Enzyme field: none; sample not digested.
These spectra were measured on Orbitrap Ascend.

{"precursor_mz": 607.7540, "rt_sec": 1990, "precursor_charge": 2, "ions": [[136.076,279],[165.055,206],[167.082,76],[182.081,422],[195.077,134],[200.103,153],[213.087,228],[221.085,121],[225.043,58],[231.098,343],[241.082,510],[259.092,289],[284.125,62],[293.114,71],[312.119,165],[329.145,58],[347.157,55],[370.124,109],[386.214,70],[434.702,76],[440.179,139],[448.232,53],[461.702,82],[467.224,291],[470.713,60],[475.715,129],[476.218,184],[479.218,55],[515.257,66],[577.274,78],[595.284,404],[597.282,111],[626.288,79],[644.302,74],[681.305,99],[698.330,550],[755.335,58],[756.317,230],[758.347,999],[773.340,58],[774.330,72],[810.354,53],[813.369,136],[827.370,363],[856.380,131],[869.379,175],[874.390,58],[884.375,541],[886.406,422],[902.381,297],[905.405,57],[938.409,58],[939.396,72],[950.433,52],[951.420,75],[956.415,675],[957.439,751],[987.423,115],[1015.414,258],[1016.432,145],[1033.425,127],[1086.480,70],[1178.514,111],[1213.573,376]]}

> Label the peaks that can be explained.
  182.08 y1
  597.28 y4
  698.33 y5
  827.37 y6
  956.42 y7
  259.09 b2
  774.33 b6
  902.38 b7
  1033.43 b8
  681.31 y5-NH3
  938.41 y7-H2O
  939.40 y7-NH3
  241.08 b2-H2O
  370.12 b3-H2O
  756.32 b6-H2O
  884.38 b7-H2O
  1015.41 b8-H2O
  231.10 a2
  874.39 a7
  386.21 internal-TRQ
  515.26 internal-ETRQ
  136.08 immonium Y

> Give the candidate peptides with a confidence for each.
EEEETRQMY
Assignment confidence: very strong
Lower-ranked matches: n/a
Likely interfering peptide: EEAQYQREY, 2+, precursor 608.27. Ions: y3 467.22, y4 595.28, y5 758.35, y6 886.41, y7 957.44, y8 1086.48